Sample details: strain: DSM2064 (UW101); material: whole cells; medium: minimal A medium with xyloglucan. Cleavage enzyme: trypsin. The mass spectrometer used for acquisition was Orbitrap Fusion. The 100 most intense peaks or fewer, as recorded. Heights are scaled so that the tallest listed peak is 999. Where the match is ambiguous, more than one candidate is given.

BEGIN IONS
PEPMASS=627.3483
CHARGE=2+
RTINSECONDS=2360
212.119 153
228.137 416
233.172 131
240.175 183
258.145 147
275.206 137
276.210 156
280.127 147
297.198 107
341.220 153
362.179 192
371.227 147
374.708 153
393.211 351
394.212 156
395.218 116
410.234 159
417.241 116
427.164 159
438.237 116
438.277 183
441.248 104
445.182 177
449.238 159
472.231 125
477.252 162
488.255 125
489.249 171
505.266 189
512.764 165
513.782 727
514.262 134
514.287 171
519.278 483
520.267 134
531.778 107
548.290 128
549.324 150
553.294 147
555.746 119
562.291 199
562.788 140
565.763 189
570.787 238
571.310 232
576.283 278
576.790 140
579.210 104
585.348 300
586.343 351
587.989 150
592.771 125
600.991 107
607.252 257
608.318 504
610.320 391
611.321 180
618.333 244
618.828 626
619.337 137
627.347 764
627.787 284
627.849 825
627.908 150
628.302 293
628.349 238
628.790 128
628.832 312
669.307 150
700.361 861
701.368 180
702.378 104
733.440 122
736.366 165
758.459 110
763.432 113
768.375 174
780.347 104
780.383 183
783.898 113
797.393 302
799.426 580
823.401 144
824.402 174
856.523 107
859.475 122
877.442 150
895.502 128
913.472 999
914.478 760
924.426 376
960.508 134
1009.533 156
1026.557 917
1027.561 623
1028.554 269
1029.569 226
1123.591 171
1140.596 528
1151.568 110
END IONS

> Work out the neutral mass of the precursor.
It comes to 1252.682 Da, via (m/z − 1.00728) × 2.

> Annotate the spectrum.
228.137 b2; 275.206 y2; 341.220 b3; 438.237 b4-NH3; 438.277 y3; 505.266 y8-NH3^2+; 513.782 y8^2+; 514.287 y8^2+ isotope; 562.291 y9-NH3^2+; 562.788 y9-NH3^2+ isotope; 585.348 y4; 618.333 p-H2O^2+; 618.828 p-NH3^2+; 627.347 p^2+; 627.849 p^2+ isotope; 628.349 p^2+ 2nd isotope; 700.361 y5; 701.368 y5 isotope; 799.426 y6; 913.472 y7; 914.478 y7 isotope; 1009.533 y8-NH3; 1026.557 y8; 1027.561 y8 isotope; 1123.591 y9-NH3; 1140.596 y9

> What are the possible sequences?
LNLNVDFYKK (99%)

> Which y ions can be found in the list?
y2, y3, y4, y5, y6, y7, y8 and y9.

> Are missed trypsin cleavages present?
1 altogether: after K9.

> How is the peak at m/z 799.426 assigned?
It is y6 at m/z 799.426: the last 6 residues (VDFYKK), charge 1+.